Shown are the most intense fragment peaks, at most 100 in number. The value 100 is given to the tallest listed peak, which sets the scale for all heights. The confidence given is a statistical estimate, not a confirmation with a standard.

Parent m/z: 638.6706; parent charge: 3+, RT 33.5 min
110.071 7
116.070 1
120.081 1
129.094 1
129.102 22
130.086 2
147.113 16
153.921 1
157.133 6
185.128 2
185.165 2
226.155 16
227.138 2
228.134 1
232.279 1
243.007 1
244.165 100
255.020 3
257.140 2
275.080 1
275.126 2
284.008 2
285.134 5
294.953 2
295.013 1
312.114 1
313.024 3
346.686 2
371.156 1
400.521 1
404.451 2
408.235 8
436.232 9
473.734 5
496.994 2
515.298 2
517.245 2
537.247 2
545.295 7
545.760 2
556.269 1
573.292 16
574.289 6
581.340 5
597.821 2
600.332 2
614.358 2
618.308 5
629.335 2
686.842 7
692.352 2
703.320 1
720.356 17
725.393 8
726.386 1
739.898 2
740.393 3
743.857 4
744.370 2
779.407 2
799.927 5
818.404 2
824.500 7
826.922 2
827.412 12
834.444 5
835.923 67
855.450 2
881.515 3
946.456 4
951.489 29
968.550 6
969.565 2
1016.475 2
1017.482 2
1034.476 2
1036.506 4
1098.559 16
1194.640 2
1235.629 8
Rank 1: ALNHHFPESGPIVRDPK - 99%
Modified residues: none
Elemental formula: C86H132N26O24
Precursor mass error: -0.4 ppm
Intensity explained: 72%
Source protein: TERF1-interacting nuclear factor 2 (TINF2, Q9BSI4)
Residues: 82-98
Taxon: Homo sapiens
Measured neutral mass: 1912.990 Da
Annotated peaks:
y1 147.113
y2 244.165
y4 515.298
y5 614.358
y7 824.500
y8 881.515
y9 968.550
y11 1194.640
y11^2 597.821
y13^2 739.898
b2 185.128
b4 436.232
b5 573.292
b6 720.356
b8 946.456
b8^2 473.734
b9^2 517.245
b10^2 545.760
b15^2 835.923
y1-H2O 129.102
y1-NH3 130.086
y2-H2O 226.155
y2-NH3 227.138
b5-NH3 556.269
b6-NH3 703.320
b9-NH3 1016.475
b10-NH3^2 537.247
b15-H2O^2 826.922
b15-NH3^2 827.412
a2 157.133
a4 408.235
a5 545.295
internal LN 228.134
internal HF-CO 257.140
internal HH 275.126
internal HF 285.134
internal PESG 371.156
internal PIVRD 581.340
H immonium 110.071
F immonium 120.081
b9-NH3 iso1 1017.482

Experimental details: In terms of species, the sample is from Homo sapiens. The peptides result from digestion with trypsin. The technique used to fragment the peptides was HCD.